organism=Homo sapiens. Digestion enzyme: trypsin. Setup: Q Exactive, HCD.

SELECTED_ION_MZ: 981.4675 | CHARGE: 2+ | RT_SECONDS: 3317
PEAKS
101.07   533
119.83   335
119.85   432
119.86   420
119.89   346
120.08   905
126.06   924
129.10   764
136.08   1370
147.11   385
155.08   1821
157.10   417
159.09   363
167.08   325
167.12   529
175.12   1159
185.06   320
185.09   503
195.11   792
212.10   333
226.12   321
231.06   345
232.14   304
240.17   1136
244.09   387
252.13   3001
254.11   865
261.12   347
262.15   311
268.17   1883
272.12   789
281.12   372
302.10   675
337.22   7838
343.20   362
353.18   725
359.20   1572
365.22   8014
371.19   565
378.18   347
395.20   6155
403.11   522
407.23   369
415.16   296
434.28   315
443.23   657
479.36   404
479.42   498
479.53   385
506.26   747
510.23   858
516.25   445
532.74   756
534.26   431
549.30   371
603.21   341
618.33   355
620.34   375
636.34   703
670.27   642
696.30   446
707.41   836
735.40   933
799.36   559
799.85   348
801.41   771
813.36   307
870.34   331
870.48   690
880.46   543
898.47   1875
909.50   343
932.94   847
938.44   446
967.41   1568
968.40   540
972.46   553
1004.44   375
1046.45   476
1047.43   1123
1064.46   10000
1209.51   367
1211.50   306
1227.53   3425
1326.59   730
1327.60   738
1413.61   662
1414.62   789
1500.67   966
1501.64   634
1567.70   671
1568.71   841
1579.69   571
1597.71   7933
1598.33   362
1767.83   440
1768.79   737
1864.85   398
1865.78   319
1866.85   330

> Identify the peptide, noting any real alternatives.
PPGLPSSVYPPSSGEDYGR
Reliability: 0.99
Other candidates: -

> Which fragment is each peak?
136.08 immonium Y, 155.08 internal-PG, 157.10 internal-PS-CO, 167.08 internal-PS-H2O, 167.12 a2, 175.12 y1, 185.09 internal-PS, 195.11 b2, 232.14 y2, 252.13 b3, 254.11 internal-PSS-H2O, 261.12 internal-YP, 268.17 internal-PGL, 272.12 internal-PSS, 302.10 internal-GED, 337.22 a4, 365.22 b4, 371.19 internal-PSSV, 378.18 y3-NH3, 395.20 y3, 510.23 y4, 532.74 y10++, 534.26 internal-PSSVY, 549.30 b6, 618.33 b7-H2O, 636.34 b7, 696.30 y6, 707.41 a8, 735.40 b8, 799.36 y15++, 870.48 a9, 880.46 b9-H2O, 898.47 b9, 932.94 y18++, 967.41 y9, 972.46 parent-H2O++, 1046.45 y10-H2O, 1047.43 y10-NH3, 1064.46 y10, 1209.51 y11-H2O, 1227.53 y11, 1326.59 y12, 1327.60 y12 isotope, 1413.61 y13, 1414.62 y13 isotope, 1500.67 y14, 1567.70 b16, 1568.71 b16 isotope, 1579.69 y15-H2O, 1597.71 y15, 1767.83 y17, 1864.85 y18

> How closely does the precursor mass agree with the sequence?
Since the calculated m/z is 981.4656, the error works out to +1.9 ppm.

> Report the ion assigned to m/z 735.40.
The peak at m/z 735.40 is the ion b8, which here means the first 8 residues (PPGLPSSV), charge 1+.